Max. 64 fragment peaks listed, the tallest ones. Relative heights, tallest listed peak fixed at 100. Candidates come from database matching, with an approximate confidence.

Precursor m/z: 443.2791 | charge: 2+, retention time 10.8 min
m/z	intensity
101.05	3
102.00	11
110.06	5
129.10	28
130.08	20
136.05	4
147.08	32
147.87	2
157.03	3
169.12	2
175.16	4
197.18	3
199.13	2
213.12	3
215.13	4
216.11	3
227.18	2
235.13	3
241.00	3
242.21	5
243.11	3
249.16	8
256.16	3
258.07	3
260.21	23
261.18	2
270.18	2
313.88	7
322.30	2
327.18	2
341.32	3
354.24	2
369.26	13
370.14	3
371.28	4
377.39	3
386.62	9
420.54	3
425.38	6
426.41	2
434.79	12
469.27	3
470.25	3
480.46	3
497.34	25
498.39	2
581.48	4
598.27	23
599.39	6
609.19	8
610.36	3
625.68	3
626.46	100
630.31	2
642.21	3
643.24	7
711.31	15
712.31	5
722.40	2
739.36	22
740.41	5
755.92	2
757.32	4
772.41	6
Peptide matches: {"QLERVLK": "low, 60%", "RVLQELK": "very low, 10%", "other": "very low, 30%"}
Measured neutral mass: 884.544 Da
Fragment matches, taking the likeliest candidate:
ion	m/z
y1	147.08
y2	260.21
b3	371.28
b5	626.46
b6	739.36
y1-H2O	129.10
y3-H2O	341.32
y4-H2O	497.34
b3-NH3	354.24
b6-NH3	722.40
a1	101.05

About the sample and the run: Organisms in this study: Homo sapiens and Human coronavirus OC43. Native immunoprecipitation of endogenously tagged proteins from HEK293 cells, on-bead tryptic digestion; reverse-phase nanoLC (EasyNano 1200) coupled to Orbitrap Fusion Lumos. The sample: strain: HEK293; material: cells. The proteins had been digested by trypsin. Which instrument and fragmentation? Orbitrap Fusion Lumos and HCD. Fragment m/z values are accurate only to about 0.5.